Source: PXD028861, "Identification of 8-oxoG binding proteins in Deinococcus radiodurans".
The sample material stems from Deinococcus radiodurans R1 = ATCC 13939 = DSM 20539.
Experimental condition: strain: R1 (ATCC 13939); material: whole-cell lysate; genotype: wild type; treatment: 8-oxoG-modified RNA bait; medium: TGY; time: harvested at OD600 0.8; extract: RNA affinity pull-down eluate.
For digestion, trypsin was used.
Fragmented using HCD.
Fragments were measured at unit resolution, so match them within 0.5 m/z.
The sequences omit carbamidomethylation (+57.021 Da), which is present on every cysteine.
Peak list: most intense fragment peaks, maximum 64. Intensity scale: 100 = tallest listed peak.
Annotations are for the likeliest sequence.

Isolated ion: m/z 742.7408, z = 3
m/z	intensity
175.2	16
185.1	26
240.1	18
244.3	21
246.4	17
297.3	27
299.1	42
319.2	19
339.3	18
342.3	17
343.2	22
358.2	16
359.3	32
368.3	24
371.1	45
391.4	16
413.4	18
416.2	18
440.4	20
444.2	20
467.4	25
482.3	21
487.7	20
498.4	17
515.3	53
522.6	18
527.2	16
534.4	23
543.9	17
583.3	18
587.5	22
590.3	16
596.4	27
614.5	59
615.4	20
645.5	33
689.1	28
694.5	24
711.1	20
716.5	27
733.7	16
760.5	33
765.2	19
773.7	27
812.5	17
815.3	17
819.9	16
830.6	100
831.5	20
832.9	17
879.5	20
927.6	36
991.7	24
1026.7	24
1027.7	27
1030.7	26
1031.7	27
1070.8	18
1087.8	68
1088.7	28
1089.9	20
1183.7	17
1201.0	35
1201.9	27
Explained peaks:
  359.3 y3
  515.3 b5
  596.4 b6-H2O
  614.5 b6
  615.4 b6 isotope
  645.5 y6
  716.5 y7
  812.5 y8-H2O
  830.6 y8
  831.5 y8 isotope
  927.6 b9
  1026.7 b10
  1030.7 y10
  1031.7 b21-H2O^2
  1087.8 y11
  1088.7 y11 isotope
  1201.0 y12
  1201.9 y12 isotope
ID: VSEQAVGQQVLGSLNAGQTVIK
Confidence: secure
Elemental formula: C95H164N28O33
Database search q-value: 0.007
From protein: Signal recognition particle protein (ffh, Q9RTC9)
Residues: 55-76
Neutral mass: 2225.201 Da